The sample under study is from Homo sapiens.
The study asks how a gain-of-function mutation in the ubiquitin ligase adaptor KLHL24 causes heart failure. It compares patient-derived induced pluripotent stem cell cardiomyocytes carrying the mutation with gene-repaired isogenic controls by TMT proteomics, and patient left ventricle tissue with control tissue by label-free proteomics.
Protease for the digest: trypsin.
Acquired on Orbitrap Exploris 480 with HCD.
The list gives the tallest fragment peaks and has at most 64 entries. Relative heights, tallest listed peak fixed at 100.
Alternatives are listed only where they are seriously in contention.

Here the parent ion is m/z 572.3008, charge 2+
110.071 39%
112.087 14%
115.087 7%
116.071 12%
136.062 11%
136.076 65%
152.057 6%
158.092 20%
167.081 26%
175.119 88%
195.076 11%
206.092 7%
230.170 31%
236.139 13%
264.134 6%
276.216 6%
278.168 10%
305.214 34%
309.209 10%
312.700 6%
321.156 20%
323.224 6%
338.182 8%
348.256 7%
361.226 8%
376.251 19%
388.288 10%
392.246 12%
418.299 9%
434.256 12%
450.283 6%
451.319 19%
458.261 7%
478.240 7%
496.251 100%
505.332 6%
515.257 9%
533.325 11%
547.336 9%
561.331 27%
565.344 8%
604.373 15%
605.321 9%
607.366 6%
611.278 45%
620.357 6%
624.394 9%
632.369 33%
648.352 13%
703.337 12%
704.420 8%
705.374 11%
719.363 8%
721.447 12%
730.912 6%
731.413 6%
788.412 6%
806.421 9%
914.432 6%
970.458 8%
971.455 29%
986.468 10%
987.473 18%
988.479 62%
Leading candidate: [TMTpro]-LDDGTYR
Confidence: confident
Modified residues: a TMTpro tag on the N-terminus | Formula: C43[13C]7H79N11[15N]2O17 | Theoretical neutral mass: 1142.5892 Da | Error: -1.9 ppm | Explained intensity: 43% | Precursor neutral mass: 1142.587 Da | Stretches of unproven order: none
Fragment ions: 496.251 y4, 175.119 y1, 136.076 imm. Y, 611.278 y5, 305.214 cleaved tag, 158.092 y1-NH3, 321.156 y2-NH3, 112.087 imm. R-NH3, 648.352 b3, 705.374 b4, 533.325 b2, 806.421 b5, 418.299 b1, 338.182 y2, 478.240 y4-H2O, 788.412 b5-H2O, 505.332 a2, 620.357 a3